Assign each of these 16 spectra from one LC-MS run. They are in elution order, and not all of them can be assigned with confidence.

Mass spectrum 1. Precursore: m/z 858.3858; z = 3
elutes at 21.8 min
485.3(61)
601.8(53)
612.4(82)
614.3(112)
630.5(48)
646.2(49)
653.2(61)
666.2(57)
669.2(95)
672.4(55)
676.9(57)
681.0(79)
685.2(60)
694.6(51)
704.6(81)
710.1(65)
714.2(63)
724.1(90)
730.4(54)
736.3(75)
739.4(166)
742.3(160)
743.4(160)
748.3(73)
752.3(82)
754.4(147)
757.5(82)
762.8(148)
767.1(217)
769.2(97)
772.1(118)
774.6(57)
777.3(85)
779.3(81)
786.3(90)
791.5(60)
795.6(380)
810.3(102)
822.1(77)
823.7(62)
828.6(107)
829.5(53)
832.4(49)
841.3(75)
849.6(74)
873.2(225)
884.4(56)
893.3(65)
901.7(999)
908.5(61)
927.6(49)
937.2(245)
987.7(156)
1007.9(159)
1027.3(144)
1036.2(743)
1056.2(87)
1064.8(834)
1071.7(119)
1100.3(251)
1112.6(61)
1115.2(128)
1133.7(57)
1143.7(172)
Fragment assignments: 612.4 y5, 666.2 y13(2+), 767.1 y15(2+), 795.6 y16(2+), 901.7 y18(2+), 937.2 y19(2+), 987.7 y20(2+), 1036.2 y21(2+), 1064.8 y22(2+), 1100.3 y23(2+), 1143.7 y24(2+), 762.8 y24(3+)
Sequences that fit: {"TGESAGPTAPDGSNSSAGSASD[Carbamidomethyl]RPSPR": "30%", "none of these": "70%"}

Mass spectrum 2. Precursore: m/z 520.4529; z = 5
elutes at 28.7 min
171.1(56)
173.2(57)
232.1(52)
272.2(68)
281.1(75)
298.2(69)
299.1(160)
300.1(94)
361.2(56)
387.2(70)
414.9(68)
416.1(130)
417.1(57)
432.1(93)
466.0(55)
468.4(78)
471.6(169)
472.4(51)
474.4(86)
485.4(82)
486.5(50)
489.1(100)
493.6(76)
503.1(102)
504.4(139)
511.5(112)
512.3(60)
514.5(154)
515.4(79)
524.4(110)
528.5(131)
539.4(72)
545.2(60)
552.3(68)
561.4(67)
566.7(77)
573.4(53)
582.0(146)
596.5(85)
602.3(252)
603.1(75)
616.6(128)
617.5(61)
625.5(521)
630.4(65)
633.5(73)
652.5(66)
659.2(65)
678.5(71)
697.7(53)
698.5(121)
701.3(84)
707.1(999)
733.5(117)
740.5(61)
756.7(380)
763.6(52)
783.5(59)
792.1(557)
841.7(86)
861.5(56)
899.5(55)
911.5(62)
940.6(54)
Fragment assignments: 468.4 y4, 539.4 y5, 733.5 y6, 861.5 y7, 524.4 y9(2+), 582.0 y10(2+), 625.5 y11(2+), 707.1 y12(2+), 471.6 y12(3+), 756.7 y13(2+), 792.1 y14(2+), 528.5 y14(3+), 841.7 y15(2+), 232.1 b2, 432.1 b4, 545.2 b5, 602.3 b6, 701.3 b7, 899.5 b9-18, 603.1 b6 M+1
Sequences that fit: {"AC[Carbamidomethyl]AELGVDTVAVYSDADKH[Carbamidomethyl]AGHVR": "40%", "AC[Carbamidomethyl]AELGVDTVAVYSDADKHAGH[Carbamidomethyl]VR": "25%", "none of these": "35%"}
These differ only in where the modification sits.

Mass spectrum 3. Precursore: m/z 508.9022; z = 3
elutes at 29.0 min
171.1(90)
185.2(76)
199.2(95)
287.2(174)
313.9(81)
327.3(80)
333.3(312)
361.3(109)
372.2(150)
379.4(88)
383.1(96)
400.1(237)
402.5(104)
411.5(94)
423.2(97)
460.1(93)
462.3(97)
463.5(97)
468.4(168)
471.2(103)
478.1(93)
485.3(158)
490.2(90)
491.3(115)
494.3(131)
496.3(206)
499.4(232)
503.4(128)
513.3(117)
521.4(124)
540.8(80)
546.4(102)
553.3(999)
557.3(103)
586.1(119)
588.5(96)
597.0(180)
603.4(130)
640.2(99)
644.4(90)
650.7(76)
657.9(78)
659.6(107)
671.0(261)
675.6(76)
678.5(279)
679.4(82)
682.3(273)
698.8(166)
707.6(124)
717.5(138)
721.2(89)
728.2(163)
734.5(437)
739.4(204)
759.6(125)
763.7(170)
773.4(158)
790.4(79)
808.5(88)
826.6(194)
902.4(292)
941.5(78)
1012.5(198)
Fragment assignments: 333.3 y3, 496.3 y4, 553.3 y5, 682.3 y6, 739.4 y7, 941.5 y9, 471.2 y9(2+), 1012.5 y10, 287.2 b3, 513.3 b5, 597.0 b12(2+), 372.2 a4, 485.3 a5
Sequences that fit: {"N[Deamidated]GNIIADSGEGYASR": "70%", "NGN[Deamidated]IIADSGEGYASR": "25%"}
These differ only in where the modification sits.

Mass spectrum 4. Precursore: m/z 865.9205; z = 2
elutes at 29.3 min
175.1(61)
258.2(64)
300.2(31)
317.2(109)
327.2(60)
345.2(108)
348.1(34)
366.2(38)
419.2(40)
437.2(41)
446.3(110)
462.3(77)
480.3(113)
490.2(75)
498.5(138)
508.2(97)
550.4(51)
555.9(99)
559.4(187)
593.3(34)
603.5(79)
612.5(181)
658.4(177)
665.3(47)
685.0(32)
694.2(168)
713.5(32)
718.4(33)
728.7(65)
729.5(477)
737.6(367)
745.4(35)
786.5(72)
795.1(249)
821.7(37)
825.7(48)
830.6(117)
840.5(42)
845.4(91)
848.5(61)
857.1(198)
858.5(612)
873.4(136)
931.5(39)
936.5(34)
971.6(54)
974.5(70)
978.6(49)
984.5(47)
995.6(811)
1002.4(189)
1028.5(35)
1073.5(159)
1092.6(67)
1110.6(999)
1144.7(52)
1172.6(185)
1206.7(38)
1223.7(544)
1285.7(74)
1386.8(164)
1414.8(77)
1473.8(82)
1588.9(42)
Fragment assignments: none
Sequences that fit: none found

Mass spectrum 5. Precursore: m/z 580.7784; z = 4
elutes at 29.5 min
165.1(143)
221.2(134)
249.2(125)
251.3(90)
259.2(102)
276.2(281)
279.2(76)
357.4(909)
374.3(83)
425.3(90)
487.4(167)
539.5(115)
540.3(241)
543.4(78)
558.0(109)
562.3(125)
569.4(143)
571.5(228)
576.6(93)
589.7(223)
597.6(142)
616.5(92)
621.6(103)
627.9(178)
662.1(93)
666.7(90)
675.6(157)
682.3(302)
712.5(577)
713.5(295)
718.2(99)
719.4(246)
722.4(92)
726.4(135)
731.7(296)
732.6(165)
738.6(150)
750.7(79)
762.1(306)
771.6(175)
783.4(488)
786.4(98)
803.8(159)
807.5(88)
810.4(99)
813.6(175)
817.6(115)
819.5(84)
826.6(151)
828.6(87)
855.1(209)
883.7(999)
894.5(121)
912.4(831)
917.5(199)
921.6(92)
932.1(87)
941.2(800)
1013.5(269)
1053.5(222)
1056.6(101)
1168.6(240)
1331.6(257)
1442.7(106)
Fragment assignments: 374.3 y3, 487.4 y4, 616.5 y5, 357.4 y6(2+), 828.6 y7, 1056.6 y9, 597.6 y10(2+), 662.1 y11(2+), 712.5 y12(2+), 762.1 y13(2+), 826.6 y14(2+), 855.1 y15(2+), 883.7 y16(2+), 589.7 y16(3+), 941.2 y17(2+), 627.9 y17(3+), 682.3 y18(3+), 276.2 b2, 803.8 b14(2+), 810.4 y7-18, 817.6 y14-18(2+), 259.2 b2-17
Sequences that fit: {"FQYDGGEVTEHDLDPEIKAR selected as M+1": "99%"}
Modifications: none | Explained intensity: 46% | Bond coverage: 15 of 19

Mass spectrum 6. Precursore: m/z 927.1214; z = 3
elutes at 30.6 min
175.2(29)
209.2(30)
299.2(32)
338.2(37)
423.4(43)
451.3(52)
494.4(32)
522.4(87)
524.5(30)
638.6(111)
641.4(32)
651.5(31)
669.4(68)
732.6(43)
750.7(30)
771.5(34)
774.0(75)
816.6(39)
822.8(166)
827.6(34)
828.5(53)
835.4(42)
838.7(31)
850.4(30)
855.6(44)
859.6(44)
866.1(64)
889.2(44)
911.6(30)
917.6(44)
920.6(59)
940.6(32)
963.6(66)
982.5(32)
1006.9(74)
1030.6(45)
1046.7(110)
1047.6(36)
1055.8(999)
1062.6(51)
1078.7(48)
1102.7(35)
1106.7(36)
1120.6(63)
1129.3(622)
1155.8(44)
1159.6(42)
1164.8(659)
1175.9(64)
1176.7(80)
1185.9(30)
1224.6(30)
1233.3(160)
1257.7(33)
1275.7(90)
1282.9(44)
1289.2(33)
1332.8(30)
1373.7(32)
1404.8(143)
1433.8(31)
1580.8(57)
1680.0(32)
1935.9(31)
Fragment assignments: 175.2 y1, 524.5 y10(2+), 1176.7 y11, 1275.7 y12, 638.6 y12(2+), 774.0 y15(2+), 838.7 y16(2+), 963.6 y18(2+), 1006.9 y19(2+), 1055.8 y20(2+), 1129.3 y21(2+), 1164.8 y22(2+), 1233.3 y23(2+), 822.8 y23(3+), 1282.9 y24(2+), 451.3 b4, 522.4 b5, 669.4 b6, 940.6 b9, 771.5 y6-18, 828.5 y7-18, 1030.6 y10-17, 1159.6 y11-17, 1257.7 y12-18, 651.5 b6-18, 835.4 b8-18, 423.4 a4, 494.4 a5, 641.4 a6
Sequences that fit: {"LTVHAFPSSYEGVDVEGGSGTEIRDR selected as M+1": "90%"}
Modifications: none | Explained intensity: 71% | Bond coverage: 14 of 25

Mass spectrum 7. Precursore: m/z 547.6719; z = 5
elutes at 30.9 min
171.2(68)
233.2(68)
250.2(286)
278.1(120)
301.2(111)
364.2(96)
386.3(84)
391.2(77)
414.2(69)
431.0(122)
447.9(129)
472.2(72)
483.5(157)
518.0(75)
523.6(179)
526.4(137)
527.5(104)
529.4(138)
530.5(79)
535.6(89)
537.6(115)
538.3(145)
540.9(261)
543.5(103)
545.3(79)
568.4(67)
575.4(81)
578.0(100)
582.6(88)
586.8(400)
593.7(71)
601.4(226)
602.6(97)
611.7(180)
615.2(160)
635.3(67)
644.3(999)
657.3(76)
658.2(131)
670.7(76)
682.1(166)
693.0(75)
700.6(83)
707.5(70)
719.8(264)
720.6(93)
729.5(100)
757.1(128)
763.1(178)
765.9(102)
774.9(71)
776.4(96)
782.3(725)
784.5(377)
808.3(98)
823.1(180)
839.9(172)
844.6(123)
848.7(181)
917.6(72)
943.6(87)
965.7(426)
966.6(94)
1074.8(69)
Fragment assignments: 601.4 y5, 301.2 y5(2+), 729.5 y6, 844.6 y7, 943.6 y8, 472.2 y8(2+), 1074.8 y9, 848.7 y14(2+), 965.7 y16(2+), 644.3 y16(3+), 763.1 y19(3+), 278.1 b2, 391.2 b3, 765.9 b13(2+), 774.9 y13-18(2+), 250.2 a2, 602.6 y5 M+1
Sequences that fit: {"NYLGENLPHEPEHEMVDKAELLR selected as M+1": "99%"}
Modifications: none | Explained intensity: 34% | Bond coverage: 11 of 22

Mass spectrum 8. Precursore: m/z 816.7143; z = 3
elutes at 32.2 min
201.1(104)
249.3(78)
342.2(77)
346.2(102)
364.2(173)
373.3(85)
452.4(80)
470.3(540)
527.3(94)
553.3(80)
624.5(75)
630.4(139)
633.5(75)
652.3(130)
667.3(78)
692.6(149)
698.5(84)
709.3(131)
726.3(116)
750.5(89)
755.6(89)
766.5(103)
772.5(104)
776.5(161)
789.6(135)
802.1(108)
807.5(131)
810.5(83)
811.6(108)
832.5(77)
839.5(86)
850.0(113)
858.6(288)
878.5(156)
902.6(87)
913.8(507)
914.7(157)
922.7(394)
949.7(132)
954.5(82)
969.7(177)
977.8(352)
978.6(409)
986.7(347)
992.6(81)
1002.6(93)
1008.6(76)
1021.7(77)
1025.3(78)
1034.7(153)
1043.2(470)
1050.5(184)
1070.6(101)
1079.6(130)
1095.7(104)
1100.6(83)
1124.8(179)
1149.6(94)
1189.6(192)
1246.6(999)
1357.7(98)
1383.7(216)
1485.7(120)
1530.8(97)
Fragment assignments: 373.3 y3, 470.3 y4, 630.4 y5, 878.5 y7, 1050.5 y8, 1149.6 y9, 1246.6 y10, 1383.7 y11, 692.6 y11(2+), 1530.8 y12, 858.6 y14(2+), 922.7 y15(2+), 986.7 y16(2+), 1043.2 y17(2+), 1124.8 y18(2+), 750.5 y18(3+), 201.1 b2, 364.2 b3, 452.4 y4-18, 346.2 b3-18
Sequences that fit: {"EAYLQQNAFHPVD[Carbamidomethyl]TFC[Carbamidomethyl]PPEK": "75%", "none of these": "25%"}

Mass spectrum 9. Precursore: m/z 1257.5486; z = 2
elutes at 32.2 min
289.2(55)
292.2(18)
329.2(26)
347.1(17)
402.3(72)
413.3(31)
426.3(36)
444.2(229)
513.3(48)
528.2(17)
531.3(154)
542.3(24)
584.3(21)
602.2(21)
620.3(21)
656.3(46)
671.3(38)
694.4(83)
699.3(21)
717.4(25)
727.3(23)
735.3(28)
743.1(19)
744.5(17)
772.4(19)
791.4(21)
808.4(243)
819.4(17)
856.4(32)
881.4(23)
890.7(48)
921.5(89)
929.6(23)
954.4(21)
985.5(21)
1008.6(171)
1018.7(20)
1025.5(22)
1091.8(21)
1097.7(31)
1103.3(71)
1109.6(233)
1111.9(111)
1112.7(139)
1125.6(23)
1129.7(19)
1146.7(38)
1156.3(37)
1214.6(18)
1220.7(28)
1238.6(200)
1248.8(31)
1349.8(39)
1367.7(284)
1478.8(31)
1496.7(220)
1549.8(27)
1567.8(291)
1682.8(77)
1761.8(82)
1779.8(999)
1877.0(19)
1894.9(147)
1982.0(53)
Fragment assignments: none
Sequences that fit: not identified

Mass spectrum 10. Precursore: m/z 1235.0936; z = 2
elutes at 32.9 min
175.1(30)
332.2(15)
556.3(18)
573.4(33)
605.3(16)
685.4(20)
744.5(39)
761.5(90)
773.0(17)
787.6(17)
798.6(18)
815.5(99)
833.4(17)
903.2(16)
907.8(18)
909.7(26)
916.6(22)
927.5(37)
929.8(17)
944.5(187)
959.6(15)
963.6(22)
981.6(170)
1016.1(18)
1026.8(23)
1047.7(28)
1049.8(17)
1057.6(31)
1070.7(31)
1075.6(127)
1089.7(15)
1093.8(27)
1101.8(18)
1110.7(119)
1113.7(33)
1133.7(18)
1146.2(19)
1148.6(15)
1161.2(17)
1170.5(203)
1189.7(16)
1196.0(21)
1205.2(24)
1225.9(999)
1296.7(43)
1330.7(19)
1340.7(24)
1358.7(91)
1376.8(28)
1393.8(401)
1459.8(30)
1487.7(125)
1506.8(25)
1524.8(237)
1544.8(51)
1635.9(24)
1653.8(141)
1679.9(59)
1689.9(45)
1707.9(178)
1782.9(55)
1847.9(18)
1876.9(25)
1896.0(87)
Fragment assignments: 175.1 y1, 761.5 y7, 981.6 y9, 1110.7 y10, 1296.7 y12, 1393.8 y13, 1524.8 y14, 1653.8 y15, 1782.9 y16, 1896.0 y17, 1026.8 y18(2+), 1113.7 y20(2+), 1170.5 y21(2+), 573.4 b5, 815.5 b7, 944.5 b8, 1075.6 b9, 1358.7 b12, 1487.7 b13, 1544.8 b14, 1707.9 b15, 963.6 y9-18, 1376.8 y13-17, 1506.8 y14-18, 1635.9 y15-18, 927.5 b8-17, 1057.6 b9-18, 1340.7 b12-18, 1689.9 b15-18, 916.6 a8, 1047.7 a9, 1459.8 a13, 1679.9 a15, 1225.9 precursor-18(2+)
Sequences that fit: {"EISSRLEEMPGEEGYPAYLAAR selected as M+1": "99%"}
Modifications: none | Explained intensity: 87% | Bond coverage: 14 of 21

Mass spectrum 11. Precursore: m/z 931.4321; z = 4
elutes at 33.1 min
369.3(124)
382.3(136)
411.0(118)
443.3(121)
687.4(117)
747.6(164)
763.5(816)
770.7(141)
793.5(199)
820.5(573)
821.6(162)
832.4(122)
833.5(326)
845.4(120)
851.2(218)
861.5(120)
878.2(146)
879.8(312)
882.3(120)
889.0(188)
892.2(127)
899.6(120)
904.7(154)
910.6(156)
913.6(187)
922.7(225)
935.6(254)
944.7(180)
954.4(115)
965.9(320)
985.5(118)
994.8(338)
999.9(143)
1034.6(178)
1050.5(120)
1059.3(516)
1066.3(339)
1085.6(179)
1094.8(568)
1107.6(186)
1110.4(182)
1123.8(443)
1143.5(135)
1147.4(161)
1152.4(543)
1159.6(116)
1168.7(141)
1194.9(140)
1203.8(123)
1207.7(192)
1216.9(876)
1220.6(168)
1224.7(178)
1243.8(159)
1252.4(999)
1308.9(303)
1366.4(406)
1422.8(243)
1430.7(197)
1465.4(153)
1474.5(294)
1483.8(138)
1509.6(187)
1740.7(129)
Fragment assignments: 763.5 y6, 878.2 y7, 935.6 y8, 1034.6 y9, 793.5 y14(2+), 851.2 y15(2+), 965.9 y17(2+), 1059.3 y18(2+), 1094.8 y19(2+), 1152.4 y20(2+), 1216.9 y21(2+), 1252.4 y22(2+), 1308.9 y23(2+), 1366.4 y24(2+), 1430.7 y25(2+), 954.4 y25(3+), 1474.5 y26(2+), 1509.6 y27(2+), 1107.6 b12, 1220.6 b13, 1147.4 b22(2+), 861.5 y7-17, 1207.7 y21-18(2+), 687.4 b8-18, 845.4 b10-18, 443.3 a6, 382.3 b5-18 or y6(2+)
Sequences that fit: {"DGLGGASFASEDLAEDAE[Carbamidomethyl]TEDRPAVQVGDPYAEKR": "30%", "DGLGGASFASEDLAEDAETED[Carbamidomethyl]RPAVQVGDPYAEKR": "15%", "DGLGGASFASEDLAEDAETE[Carbamidomethyl]DRPAVQVGDPYAEKR": "15%", "DGLGGASFASEDLAE[Carbamidomethyl]DAETEDRPAVQVGDPYAEKR": "5%", "none of these": "35%"}
These differ only in where the modification sits.

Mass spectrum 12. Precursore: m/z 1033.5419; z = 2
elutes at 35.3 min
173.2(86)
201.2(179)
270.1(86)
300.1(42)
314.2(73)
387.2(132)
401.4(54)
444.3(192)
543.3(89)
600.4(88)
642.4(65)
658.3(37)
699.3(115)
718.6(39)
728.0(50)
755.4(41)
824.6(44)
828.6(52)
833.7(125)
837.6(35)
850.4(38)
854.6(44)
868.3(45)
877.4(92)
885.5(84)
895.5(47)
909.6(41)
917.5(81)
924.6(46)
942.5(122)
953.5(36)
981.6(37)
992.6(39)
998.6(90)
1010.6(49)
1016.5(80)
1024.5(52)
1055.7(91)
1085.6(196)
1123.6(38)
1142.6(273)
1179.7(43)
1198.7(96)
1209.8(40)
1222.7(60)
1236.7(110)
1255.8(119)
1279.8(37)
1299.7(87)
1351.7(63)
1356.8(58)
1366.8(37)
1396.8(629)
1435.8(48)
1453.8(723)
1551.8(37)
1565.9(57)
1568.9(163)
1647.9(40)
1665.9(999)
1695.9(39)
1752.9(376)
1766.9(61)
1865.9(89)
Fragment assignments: 444.3 y3, 543.3 y4, 600.4 y5, 699.3 y6, 828.6 y7, 942.5 y8, 1055.7 y9, 1142.6 y10, 1255.8 y11, 1356.8 y12, 1453.8 y13, 1568.9 y14, 1665.9 y15, 833.7 y15(2+), 1752.9 y16, 877.4 y16(2+), 1865.9 y17, 201.2 b2, 314.2 b3, 401.4 b4, 1435.8 y13-18, 1551.8 y14-17, 1647.9 y15-18, 824.6 y15-18(2+), 173.2 a2, 1024.5 precursor-18(2+)
Sequences that fit: {"TVISPDPTLSLNEVGVPD[Carbamidomethyl]R": "60%", "TVISPDPTLSLNE[Carbamidomethyl]VGVPDR": "5%", "none of these": "35%"}
These differ only in where the modification sits.

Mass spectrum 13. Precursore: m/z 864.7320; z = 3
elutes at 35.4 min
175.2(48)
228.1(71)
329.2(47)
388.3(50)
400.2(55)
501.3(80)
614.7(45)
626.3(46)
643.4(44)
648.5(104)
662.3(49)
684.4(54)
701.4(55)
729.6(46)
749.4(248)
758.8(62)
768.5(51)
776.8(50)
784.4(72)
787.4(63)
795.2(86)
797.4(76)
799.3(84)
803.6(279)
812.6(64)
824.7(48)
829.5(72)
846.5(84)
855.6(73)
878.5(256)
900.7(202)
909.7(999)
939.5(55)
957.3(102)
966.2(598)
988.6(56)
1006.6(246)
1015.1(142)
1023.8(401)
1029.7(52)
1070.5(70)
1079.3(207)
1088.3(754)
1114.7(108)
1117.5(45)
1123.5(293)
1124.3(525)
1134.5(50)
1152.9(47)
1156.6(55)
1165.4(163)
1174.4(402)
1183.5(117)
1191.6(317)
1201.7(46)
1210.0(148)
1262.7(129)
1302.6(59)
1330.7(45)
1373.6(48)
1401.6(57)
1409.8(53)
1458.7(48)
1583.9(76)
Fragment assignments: 388.3 y3, 501.3 y4, 648.5 y5, 878.5 y7, 1006.6 y8, 1134.5 y9, 1191.6 y10, 1262.7 y11, 1409.8 y12, 1583.9 y14, 909.7 y16(2+), 966.2 y17(2+), 1023.8 y18(2+), 1088.3 y19(2+), 1123.5 y20(2+), 1174.4 y21(2+), 662.3 b7, 1183.5 b12, 1330.7 b13, 1401.6 b14, 701.4 b14(2+), 1458.7 b15, 988.6 y8-18, 1117.5 y9-17, 900.7 y16-18(2+), 957.3 y17-18(2+), 1079.3 y19-18(2+), 1114.7 y20-18(2+), 228.1 b3-18, 329.2 b4-18, 400.2 b5-18, 1210.0 y22(2+) or b23(2+)
Sequences that fit: {"SSATAEDLPDSSFAGQQETFLNVR, carrying a sodium ion in place of a proton (+21.982 Da) at an undetermined site": "90%"}

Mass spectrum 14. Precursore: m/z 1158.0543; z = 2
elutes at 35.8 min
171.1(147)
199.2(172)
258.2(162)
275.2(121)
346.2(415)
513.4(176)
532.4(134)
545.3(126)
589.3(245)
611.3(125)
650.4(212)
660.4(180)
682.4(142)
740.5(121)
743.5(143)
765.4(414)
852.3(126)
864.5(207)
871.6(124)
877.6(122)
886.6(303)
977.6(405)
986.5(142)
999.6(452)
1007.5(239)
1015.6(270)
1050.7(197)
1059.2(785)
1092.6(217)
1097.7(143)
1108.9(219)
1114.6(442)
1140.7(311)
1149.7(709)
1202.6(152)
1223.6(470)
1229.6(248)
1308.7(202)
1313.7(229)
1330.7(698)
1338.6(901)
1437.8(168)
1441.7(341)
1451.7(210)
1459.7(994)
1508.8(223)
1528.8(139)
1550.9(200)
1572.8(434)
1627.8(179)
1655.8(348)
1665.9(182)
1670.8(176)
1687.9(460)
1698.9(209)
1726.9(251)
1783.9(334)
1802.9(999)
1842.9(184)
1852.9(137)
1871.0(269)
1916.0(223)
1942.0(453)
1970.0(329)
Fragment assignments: 275.2 y2, 346.2 y3, 532.4 y5, 589.3 y6, 660.4 y7, 864.5 y9, 977.6 y10, 1092.6 y11, 1229.6 y12, 1330.7 y13, 1459.7 y14, 1572.8 y15, 1687.9 y16, 1802.9 y17, 1916.0 y18, 1015.6 y19(2+), 1059.2 y20(2+), 1108.9 y21(2+), 199.2 b2, 513.4 b5, 743.5 b7, 1223.6 b11, 1338.6 b12, 1451.7 b13, 1508.8 b14, 1655.8 b15, 1726.9 b16, 1783.9 b17, 1871.0 b18, 1970.0 b19, 1313.7 y13-17, 1670.8 y16-17, 611.3 b6-17, 1852.9 b18-18, 171.1 a2, 1627.8 a15, 1698.9 a16, 1842.9 a18, 258.2 a3 or y2-17
Sequences that fit: {"VVSNLDDIETDDLGFAGSVAQK + a sodium ion in place of a proton (+21.982 Da) (site open)": "90%"}

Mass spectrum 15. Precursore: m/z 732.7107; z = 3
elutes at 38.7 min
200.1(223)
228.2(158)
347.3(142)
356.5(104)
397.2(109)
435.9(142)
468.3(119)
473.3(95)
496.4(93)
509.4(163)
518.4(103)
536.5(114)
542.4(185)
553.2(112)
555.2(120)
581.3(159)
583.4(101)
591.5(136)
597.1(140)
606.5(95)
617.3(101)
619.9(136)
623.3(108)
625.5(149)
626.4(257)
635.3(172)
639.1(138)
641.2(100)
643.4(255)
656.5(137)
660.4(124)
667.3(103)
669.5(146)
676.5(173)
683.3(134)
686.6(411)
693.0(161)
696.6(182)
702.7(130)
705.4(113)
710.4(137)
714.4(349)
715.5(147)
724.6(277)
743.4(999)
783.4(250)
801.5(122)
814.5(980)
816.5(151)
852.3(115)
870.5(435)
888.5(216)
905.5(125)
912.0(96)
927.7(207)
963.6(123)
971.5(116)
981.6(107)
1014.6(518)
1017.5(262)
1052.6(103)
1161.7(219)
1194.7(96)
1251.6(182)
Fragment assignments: 347.3 y3, 686.6 y6, 743.4 y7, 814.5 y8, 927.7 y9, 1014.6 y10, 1161.7 y11, 228.2 b2, 542.4 b5, 643.4 b6, 801.5 b8, 888.5 b9, 518.4 b10(2+), 635.3 b12(2+), 783.4 b8-18, 870.5 b9-18, 1017.5 b10-18, 509.4 b10-18(2+), 1251.6 b12-18, 200.1 a2, 626.4 b12-18(2+) or b6-17
Sequences that fit: {"[Carbamidomethyl]-AVANETSASFFSIAGPEIISK": "55%", "AVANE[Carbamidomethyl]TSASFFSIAGPEIISK": "15%", "none of these": "30%"}
These differ only in where the modification sits.

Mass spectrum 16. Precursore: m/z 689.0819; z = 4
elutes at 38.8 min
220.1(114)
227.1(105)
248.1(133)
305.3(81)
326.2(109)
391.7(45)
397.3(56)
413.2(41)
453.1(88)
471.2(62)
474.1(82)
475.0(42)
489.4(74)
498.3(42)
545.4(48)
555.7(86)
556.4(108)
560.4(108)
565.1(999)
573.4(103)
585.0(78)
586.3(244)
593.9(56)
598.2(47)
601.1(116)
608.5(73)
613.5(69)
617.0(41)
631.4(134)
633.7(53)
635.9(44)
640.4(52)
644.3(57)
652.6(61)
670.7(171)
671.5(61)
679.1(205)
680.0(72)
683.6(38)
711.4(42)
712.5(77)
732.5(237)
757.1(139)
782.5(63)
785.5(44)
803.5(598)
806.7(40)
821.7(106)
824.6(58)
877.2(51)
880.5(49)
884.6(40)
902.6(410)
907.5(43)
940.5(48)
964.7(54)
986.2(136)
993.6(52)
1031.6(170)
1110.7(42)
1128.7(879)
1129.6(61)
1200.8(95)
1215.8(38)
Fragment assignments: 471.2 y4, 586.3 y5, 782.5 y7, 391.7 y7(2+), 993.6 y9, 964.7 y16(2+), 613.5 b6, 712.5 b7, 940.5 b9, 880.5 b15(2+), 986.2 b17(2+)
Sequences that fit: {"TPLSDVVLDM[Oxidation]VC[Carbamidomethyl]EHFPNPVDAQPR selected as M+1": "90%"}
Modifications: oxidation on M10 and carbamidomethylation on C12 | Explained intensity: 12% | Bond coverage: 8 of 23

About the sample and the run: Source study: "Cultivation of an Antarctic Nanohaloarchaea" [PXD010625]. Sample conditions: run type: fraction series; organism: Candidatus Nanohaloarchaeum antarcticus with Halorubrum lacusprofundi (enrichment co-culture); material: cells (whole cell protein extract); extract: SDS-PAGE gel slice, in-gel trypsin digest; fraction: gel slice 95-175 kDa. Protease: trypsin. For these measurements the instrument was Orbitrap Fusion Lumos. Fragment m/z values are accurate only to about 0.5.